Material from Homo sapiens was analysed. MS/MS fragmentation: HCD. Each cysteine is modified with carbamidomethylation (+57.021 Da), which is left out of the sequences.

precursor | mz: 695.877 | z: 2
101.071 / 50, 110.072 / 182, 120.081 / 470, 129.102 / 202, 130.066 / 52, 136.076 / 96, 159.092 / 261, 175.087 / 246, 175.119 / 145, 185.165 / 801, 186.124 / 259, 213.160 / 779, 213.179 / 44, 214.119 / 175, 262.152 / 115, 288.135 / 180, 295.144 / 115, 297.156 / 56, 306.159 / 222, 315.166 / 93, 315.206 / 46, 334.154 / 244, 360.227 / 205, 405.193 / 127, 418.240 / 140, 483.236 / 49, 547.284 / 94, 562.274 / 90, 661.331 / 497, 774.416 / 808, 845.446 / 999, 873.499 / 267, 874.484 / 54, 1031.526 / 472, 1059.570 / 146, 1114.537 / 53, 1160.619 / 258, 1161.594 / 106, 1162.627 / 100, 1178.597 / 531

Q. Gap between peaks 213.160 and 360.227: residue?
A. The residue mass of phenylalanine (F) is 147.068, which matches the gap of 147.067.

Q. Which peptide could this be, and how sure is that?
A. VIFWALNEGVSR 99%

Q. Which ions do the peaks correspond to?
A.
| m/z | ion |
|---|---|
| 175.119 | y1 |
| 262.152 | y2 |
| 418.240 | y4 |
| 547.284 | y5 |
| 661.331 | y6 |
| 774.416 | y7 |
| 845.446 | y8 |
| 1031.526 | y9 |
| 1178.597 | y10 |
| 213.160 | b2 |
| 360.227 | b3 |
| 185.165 | a2 |
| 306.159 | internal FW-CO |
| 334.154 | internal FW |
| 405.193 | internal FWA |
| 120.081 | imm(F) |
| 159.092 | imm(W) |

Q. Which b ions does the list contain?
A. b2 and b3.

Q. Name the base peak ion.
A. The peak at m/z 845.446 comes from y8, that is, the last 8 residues (ALNEGVSR), charge 1+.

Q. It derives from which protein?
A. E3 ubiquitin-protein ligase TRIP12 (TRIP12, Q14669), residues 1825 to 1836.

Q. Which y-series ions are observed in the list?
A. y1, y2, y4, y5, y6, y7, y8, y9 and y10.